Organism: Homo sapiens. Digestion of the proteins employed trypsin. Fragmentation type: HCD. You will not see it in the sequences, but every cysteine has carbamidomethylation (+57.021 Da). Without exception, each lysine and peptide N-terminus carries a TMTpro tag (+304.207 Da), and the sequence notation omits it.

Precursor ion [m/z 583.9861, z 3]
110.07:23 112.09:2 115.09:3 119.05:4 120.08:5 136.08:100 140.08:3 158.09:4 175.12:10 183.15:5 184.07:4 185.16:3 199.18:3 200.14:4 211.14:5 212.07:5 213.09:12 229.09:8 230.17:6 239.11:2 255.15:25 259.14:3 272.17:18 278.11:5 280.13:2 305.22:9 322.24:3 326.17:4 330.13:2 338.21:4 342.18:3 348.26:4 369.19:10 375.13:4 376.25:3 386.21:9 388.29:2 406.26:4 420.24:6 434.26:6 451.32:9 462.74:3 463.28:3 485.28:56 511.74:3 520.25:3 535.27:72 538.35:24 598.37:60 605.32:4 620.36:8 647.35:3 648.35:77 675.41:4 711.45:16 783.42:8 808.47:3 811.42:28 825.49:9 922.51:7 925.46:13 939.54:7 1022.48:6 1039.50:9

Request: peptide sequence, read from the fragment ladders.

The precursor's neutral mass is 1748.936 Da, given m/z 583.9861 and charge 3+.

Beginning at water plus a proton (19.018), read the y ions from the C-terminus:
y1 175.12: +156.10 = R
y2 272.17: +97.05 = P
y3 386.21: +114.04 = N
y4 485.28: +99.07 = V
y5 598.37: +113.09 = L/I
y6 711.45: +113.08 = L/I
y7 825.49: +114.04 = N
y8 939.54: +114.05 = N
Whole peptide (MH+) minus the last y ion: 810.40 = residues left unassigned

Take a proton (1.007) as the start and read the b series from the N-terminus:
b1 420.24: +419.23 = D with the terminal +304.21
b2 535.27: +115.03 = D
b3 648.35: +113.08 = L/I
b4 811.42: +163.07 = Y
b5 925.46: +114.04 = N
b6 1039.50: +114.04 = N

Peptide match DDLYNNLIVNPR; calc. mass 1748.938 Da. The masses do not tell L from I, so that choice is not read from the ladders.

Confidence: 99%
Peak annotations: 112.09 imm R-NH3; 136.08 imm Y; 158.09 y1-NH3; 175.12 y1; 229.09 int NN; 255.15 y2-NH3; 272.17 y2; 278.11 int YN; 305.22 tag ion; 342.18 int NNL; 369.19 y3-NH3; 386.21 y3; 420.24 b1; 485.28 y4; 535.27 b2; 598.37 y5; 620.36 a3; 648.35 b3; 711.45 y6; 783.42 a4; 808.47 y7-NH3; 811.42 b4; 825.49 y7; 922.51 y8-NH3; 925.46 b5; 939.54 y8; 1022.48 b6-NH3; 1039.50 b6